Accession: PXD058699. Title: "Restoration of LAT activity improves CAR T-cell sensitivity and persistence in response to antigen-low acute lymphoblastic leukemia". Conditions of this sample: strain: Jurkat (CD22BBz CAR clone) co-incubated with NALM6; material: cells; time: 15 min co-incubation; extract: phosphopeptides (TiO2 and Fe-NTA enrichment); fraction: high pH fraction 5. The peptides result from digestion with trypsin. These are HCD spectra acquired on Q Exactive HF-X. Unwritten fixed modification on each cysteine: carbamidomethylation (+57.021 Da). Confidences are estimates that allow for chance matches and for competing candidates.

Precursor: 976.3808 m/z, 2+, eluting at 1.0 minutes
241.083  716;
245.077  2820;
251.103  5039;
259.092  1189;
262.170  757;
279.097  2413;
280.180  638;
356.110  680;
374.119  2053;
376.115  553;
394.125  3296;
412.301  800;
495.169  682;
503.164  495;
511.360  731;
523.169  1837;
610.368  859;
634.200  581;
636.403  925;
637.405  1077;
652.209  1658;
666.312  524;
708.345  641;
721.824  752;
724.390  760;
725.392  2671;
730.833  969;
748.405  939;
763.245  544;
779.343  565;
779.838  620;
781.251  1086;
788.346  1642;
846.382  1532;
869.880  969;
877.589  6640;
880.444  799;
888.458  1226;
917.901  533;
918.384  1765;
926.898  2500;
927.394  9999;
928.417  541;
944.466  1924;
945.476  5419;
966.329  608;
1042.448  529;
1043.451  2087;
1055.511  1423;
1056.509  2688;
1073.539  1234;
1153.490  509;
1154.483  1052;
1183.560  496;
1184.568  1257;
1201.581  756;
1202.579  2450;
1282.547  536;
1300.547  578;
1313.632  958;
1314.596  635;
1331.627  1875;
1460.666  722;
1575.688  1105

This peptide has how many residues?
Length: 15 residues.

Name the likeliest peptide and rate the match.
DYDEEEQGYDS(+79.97)EK(+4.03)EK(+4.03), very high, 99%

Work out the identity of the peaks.
- 927.394: p-H3PO4²⁺
- 945.476: y8-H3PO4
- 251.103: a2
- 394.125: b3
- 245.077: internal DE
- 725.392: y6-H3PO4
- 1202.579: y10-H3PO4
- 279.097: b2
- 1043.451: y8
- 374.119: internal DEE
- 1331.627: y11-H3PO4
- 523.169: b4
- 652.209: b5
- 788.346: y13-H3PO4²⁺
- 1073.539: y9-H3PO4
- 888.458: y7-H3PO4
- 259.092: internal EE
- 1575.688: y13-H3PO4
- 781.251: b6
- 1154.483: y9-NH3
- 730.833: y12-H3PO4²⁺
- 869.880: y14-H3PO4²⁺
- 610.368: y5-H3PO4
- 412.301: y3
- 262.170: y2-H2O
- 1460.666: y12-H3PO4
- 241.083: internal EE-H2O
- 495.169: a4
- 356.110: internal DEE-H2O
- 708.345: y5
- 280.180: y2
- 966.329: b8
- 634.200: b5-H2O
- 1300.547: y10
- 376.115: b3-H2O
- 763.245: b6-H2O
- 1282.547: y10-H2O
- 666.312: y11-H3PO4²⁺
- 1153.490: y9-H2O
- 503.164: internal DEEE

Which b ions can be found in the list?
b2, b3, b4, b5, b6 and b8.